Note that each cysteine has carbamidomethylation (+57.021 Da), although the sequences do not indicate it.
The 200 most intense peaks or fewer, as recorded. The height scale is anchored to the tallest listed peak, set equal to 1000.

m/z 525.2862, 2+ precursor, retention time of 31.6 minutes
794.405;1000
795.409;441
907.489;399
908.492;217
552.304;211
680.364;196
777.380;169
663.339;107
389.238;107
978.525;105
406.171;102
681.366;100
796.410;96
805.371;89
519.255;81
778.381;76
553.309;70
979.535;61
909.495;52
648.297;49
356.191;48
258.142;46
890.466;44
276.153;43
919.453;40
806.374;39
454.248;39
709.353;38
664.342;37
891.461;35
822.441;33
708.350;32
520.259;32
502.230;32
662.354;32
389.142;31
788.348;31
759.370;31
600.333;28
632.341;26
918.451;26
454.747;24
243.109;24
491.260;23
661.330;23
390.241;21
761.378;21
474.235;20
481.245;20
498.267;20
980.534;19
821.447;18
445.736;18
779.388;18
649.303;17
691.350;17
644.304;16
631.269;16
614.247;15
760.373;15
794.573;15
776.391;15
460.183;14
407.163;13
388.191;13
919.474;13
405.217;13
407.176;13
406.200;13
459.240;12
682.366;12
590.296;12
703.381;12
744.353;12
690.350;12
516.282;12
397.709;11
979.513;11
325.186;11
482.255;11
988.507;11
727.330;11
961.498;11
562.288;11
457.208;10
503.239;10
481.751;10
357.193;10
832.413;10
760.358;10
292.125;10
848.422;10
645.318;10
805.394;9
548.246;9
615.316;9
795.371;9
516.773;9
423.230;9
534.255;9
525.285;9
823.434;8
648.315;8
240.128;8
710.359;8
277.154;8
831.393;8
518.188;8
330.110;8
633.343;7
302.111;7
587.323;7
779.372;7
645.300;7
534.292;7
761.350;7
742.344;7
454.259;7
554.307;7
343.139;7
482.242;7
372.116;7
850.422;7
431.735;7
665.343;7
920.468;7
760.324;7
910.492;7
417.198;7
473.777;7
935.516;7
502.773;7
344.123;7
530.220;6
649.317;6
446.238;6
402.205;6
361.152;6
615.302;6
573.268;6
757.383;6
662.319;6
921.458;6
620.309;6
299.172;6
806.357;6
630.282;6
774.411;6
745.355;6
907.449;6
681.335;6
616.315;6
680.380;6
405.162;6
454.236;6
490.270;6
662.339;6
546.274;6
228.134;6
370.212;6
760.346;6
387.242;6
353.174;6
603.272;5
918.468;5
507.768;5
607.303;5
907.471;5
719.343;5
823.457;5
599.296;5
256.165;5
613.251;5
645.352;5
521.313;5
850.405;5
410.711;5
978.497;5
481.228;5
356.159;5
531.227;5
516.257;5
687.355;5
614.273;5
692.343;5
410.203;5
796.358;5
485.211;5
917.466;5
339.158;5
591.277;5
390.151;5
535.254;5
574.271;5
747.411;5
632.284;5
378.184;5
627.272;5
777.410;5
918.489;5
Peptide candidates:
* AAINQYLEK - very strong
Mods: none | Chemical formula: C47H76N12O15 | Theoretical neutral mass: 1048.5553 Da | Share of listed intensity explained: 74% | Measured neutral mass: 1048.558 Da | Stretches of unproven order: E8-K9
Fragment ions:
276.153,y2+
389.238,y3+
552.304,y4+
680.364,y5+
794.405,y6+
397.709,y6++
907.489,y7+
454.248,y7++
978.525,y8+
256.165,b3+
370.212,b4+
498.267,b5+
661.330,b6+
774.411,b7+
258.142,y2-H2O+
534.292,y4-H2O+
662.354,y5-H2O+
663.339,y5-NH3+
776.391,y6-H2O+
777.380,y6-NH3+
890.466,y7-NH3+
445.736,y7-NH3++
961.498,y8-NH3+
481.245,b5-NH3+
644.304,b6-NH3+
757.383,b7-NH3+
516.282,prec-H2O++
516.773,prec-NH3++
525.285,prec++
228.134,int(IN)
243.109,int(NQ)
277.154,int(YL)
299.172,int(AIN)
356.191,int(INQ)
405.217,int(QYL)
406.171,int(NQY)
406.200,int(YLE)
519.255,int(INQY)
534.255,int(QYLE)
357.193,int(INQ) iso1
390.241,y3+ iso1
407.176,int(NQY) iso1
446.238,y7-NH3++ iso1
454.747,y7++ iso1
520.259,int(INQY) iso1
535.254,int(QYLE) iso1
553.309,y4+ iso1
662.339,b6+ iso1
664.342,y5-NH3+ iso1
665.343,y5-NH3+ iso2
681.366,y5+ iso1
682.366,y5+ iso2
778.381,y6-NH3+ iso1
779.388,y6-NH3+ iso2
795.409,y6+ iso1
796.410,y6+ iso2
908.492,y7+ iso1
909.495,y7+ iso2
910.492,y7+ iso3
979.535,y8+ iso1
980.534,y8+ iso2

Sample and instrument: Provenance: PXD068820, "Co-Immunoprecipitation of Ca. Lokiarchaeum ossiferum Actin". Organism(s): Candidatus Lokiarchaeum ossiferum. Conditions of this sample: material: formaldehyde-crosslinked cell lysate; treatment: IgG beads (control); extract: immunoprecipitation, on-bead digest. Enzymatic digestion was performed using trypsin. The peptides were measured on timsTOF HT.